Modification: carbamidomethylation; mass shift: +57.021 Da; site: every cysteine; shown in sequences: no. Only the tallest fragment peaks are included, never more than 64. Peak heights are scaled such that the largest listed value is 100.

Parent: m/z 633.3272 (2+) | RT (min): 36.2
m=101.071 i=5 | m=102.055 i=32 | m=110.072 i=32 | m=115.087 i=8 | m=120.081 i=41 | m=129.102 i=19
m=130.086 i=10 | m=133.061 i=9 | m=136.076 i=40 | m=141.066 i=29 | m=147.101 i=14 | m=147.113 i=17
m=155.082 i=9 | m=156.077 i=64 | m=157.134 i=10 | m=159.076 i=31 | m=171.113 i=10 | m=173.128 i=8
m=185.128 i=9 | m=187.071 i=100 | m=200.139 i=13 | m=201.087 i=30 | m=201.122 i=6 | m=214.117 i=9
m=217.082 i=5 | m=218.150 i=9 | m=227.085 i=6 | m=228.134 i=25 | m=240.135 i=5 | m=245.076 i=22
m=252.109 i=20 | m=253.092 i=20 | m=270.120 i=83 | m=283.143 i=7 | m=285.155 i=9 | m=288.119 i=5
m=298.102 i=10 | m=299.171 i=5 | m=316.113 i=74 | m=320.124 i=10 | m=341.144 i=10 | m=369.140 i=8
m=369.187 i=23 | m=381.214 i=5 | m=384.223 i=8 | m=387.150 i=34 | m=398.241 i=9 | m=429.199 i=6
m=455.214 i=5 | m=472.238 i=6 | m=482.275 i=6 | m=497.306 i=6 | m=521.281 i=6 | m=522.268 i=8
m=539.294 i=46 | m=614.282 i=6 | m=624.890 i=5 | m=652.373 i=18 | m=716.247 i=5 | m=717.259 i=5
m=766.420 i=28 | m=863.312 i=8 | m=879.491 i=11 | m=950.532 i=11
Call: ADEALNIGLVNH
ID confidence: 99%
Elemental formula: C54H88N16O19
Calculated monoisotopic mass: 1264.6412 Da
Share of listed intensity explained: 72%
Bonds covered: 10 of 11
Observed mass: 1264.640 Da
Specificity: one end was not made by the enzyme
Assigned peaks:
- imm. E, 102.055
- imm. H, 110.072
- y1, 156.077
- AL-CO internal, 157.134
- a2, 159.076
- IG internal, 171.113
- AL internal, 185.128
- b2, 187.071
- LN-CO internal, 200.139
- EA internal, 201.087
- VN internal, 214.117
- DE-CO internal, 217.082
- LN internal, 228.134
- DE internal, 245.076
- y2-H2O, 252.109
- y2-NH3, 253.092
- y2, 270.120
- NIG internal, 285.155
- a3, 288.119
- b3-H2O, 298.102
- ALN internal, 299.171
- b3, 316.113
- b4-H2O, 369.140
- y3, 369.187
- GLVN internal, 384.223
- b4, 387.150
- LNIG internal, 398.241
- DEAL internal, 429.199
- y4, 482.275
- y5-NH3, 522.268
- y5, 539.294
- b6, 614.282
- y6, 652.373
- y7, 766.420
- y9, 950.532

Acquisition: The proteins underwent trypsin digestion. Peptides were fragmented with HCD and the spectra were recorded on Q Exactive HF.